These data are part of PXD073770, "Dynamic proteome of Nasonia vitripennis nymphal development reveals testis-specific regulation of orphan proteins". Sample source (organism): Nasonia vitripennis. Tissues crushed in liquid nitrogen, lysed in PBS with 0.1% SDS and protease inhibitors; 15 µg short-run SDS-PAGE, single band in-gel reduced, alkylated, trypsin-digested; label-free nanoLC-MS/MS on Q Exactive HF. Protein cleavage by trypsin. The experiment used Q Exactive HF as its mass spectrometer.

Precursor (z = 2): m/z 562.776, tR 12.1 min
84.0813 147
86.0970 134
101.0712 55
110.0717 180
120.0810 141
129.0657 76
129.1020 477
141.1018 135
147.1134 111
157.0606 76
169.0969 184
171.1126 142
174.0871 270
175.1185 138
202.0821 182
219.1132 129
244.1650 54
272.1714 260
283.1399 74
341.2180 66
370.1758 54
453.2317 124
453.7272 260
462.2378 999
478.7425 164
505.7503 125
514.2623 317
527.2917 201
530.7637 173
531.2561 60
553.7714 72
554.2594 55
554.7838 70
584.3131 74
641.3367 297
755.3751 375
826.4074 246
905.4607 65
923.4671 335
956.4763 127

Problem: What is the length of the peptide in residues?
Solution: 12 residues.

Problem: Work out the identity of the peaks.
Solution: 175.1185 (y1 +R); 272.1714 (y2 +P); 527.2917 (y5 +PGT); 584.3131 (y6 +G); 641.3367 (y7 +G); 755.3751 (y8 +N); 826.4074 (y9 +A); 923.4671 (y10 +P); 462.2378 (y10++); 505.7503 (y11++ +S); 202.0821 (b2 +NS); 370.1758 (b4 +PA); 905.4607 (y10-H2O); 453.2317 (y10-H2O++); 453.7272 (y10-NH3++); 174.0871 (a2); 553.7714 (p-H2O++); 554.2594 (p-NH3++); 141.1018 (internal PA-CO); 169.0969 (internal PA); 283.1399 (internal PAN)

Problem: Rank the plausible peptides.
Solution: NSPANGGPGTPR (prob. 0.99)

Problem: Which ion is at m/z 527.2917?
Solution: m/z 527.2917, ion y5, the last 5 residues (PGTPR), charge 1+.

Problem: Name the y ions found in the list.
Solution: y1, y2, y5, y6, y7, y8, y9, y10 and y11.

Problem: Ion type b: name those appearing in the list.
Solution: b2 and b4.

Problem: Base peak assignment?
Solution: The identity of the m/z 462.2378 peak is y10++: the last 10 residues (PANGGPGTPR), charge 2+.